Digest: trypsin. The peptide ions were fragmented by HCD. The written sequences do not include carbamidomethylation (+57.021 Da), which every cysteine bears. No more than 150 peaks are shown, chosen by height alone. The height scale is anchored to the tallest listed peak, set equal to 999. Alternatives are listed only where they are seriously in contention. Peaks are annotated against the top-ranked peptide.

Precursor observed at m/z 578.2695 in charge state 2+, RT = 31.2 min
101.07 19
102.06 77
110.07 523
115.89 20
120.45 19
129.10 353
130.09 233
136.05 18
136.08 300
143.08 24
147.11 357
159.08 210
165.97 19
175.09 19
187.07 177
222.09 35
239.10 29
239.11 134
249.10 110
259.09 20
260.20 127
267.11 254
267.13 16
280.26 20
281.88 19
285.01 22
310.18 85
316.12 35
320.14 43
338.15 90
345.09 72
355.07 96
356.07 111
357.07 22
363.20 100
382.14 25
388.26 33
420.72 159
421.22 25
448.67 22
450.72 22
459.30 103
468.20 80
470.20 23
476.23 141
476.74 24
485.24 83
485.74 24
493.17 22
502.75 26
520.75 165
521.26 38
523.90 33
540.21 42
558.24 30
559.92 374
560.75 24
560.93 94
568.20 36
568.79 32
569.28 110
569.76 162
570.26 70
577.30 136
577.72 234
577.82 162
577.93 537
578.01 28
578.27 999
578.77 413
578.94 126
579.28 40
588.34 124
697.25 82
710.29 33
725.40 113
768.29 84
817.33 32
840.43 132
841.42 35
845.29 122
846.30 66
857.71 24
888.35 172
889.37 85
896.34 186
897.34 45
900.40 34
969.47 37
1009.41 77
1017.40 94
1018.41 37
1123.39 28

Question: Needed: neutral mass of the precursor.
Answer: Neutral mass: 1154.524 Da; formula: (m/z − 1.00728) × 2.

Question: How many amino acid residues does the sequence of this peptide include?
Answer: Residue count: 10.

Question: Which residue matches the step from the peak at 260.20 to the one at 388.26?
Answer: Gap: 128.06 | Match: glutamine (Q) | Residue mass: 128.06

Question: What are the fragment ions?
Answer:
| m/z | ion |
|---|---|
| 147.11 | y1 +K |
| 260.20 | y2 +L |
| 388.26 | y3 +Q |
| 459.30 | y4 +A |
| 588.34 | y5 +E |
| 725.40 | y6 +H |
| 363.20 | y6^2 |
| 840.43 | y7 +N[Deamidated] |
| 420.72 | y7^2 |
| 969.47 | y8 +E |
| 485.24 | y8^2 |
| 520.75 | y9^2 +A |
| 187.07 | b2 +DA |
| 316.12 | b3 +E |
| 568.20 | b5 +N[Deamidated]H |
| 697.25 | b6 +E |
| 768.29 | b7 +A |
| 896.34 | b8 +Q |
| 448.67 | b8^2 |
| 1009.41 | b9 +L |
| 129.10 | y1-H2O |
| 130.09 | y1-NH3 |
| 476.23 | y8-H2O^2 |
| 159.08 | a2 |
| 569.28 | precursor-H2O^2 |
| 569.76 | precursor-NH3^2 |
| 578.27 | precursor^2 |
| 239.11 | HE-CO internal |
| 249.10 | HE-H2O internal |
| 267.11 | HE internal |
| 320.14 | HEA-H2O internal |
| 338.15 | HEA internal |
| 382.14 | EN[Deamidated]H internal |
| 101.07 | immonium Q |
| 102.06 | immonium E |
| 110.07 | immonium H |
| 421.22 | y7^2 M+1 |
| 476.74 | y8-H2O^2 M+1 |
| 485.74 | y8^2 M+1 |
| 570.26 | precursor-NH3^2 M+1 |
| 578.77 | precursor^2 M+1 |
| 579.28 | precursor^2 M+2 |
| 897.34 | b8 M+1 |

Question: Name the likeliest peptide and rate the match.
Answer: DAEN[Deamidated]HEAQLK
Conf.: almost certain